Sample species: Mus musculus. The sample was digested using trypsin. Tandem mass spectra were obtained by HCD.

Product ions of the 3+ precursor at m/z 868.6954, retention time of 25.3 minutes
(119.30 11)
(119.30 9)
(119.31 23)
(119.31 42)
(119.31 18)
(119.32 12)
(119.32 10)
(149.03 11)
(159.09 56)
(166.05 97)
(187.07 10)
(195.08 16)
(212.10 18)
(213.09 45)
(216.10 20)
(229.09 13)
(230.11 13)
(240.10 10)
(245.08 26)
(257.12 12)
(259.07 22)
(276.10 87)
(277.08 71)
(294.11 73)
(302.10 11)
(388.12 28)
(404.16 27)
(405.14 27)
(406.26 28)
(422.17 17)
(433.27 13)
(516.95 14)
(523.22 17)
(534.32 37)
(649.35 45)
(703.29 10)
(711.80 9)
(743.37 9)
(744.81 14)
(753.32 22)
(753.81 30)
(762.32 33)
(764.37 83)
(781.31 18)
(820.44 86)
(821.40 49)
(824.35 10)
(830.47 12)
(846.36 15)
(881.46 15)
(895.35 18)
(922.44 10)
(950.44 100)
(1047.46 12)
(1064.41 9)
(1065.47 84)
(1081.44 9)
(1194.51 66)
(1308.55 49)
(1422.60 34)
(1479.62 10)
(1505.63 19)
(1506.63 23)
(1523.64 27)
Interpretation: [TMTpro]-TQDDGEDENNTWNGNSTQQM[Oxidation] (0.99)
PTMs: a TMTpro tag on the N-terminus and oxidation on M20 | Chemical formula: C96[13C]7H155N29[15N]2O46S | Calculated monoisotopic mass: 2603.0639 Da | Mass error: +0.2 ppm | Matched intensity: 69% | Residues the ladder does not order: G14-S16
Peak assignments: y1 +M[Oxidation] at 166.05, y2 +Q at 294.11, y3 +Q at 422.17, y4 +T at 523.22, y7 +GNS at 781.31, y8 +N at 895.35, y9 +W at 1081.44, b1 +[TMTpro]-T at 406.26, b2 +Q at 534.32, b3 +D at 649.35, b4 +D at 764.37, b5 +G at 821.40, b6 +E at 950.44, b7 +D at 1065.47, b8 +E at 1194.51, b9 +N at 1308.55, b10 +N at 1422.60, b11 +T at 1523.64, y2-CH4SO at 230.11, y2-H2O at 276.10, y2-NH3 at 277.08, y3-H2O at 404.16, y3-NH3 at 405.14, y9-NH3 at 1064.41, b7-H2O at 1047.46, b11-H2O at 1505.63, a6 at 922.44, GE internal at 187.07, NT internal at 216.10, NN internal at 229.09, ED internal at 245.08, QQ internal at 257.12, DGE internal at 302.10, imm W at 159.09, b11-H2O isotope at 1506.63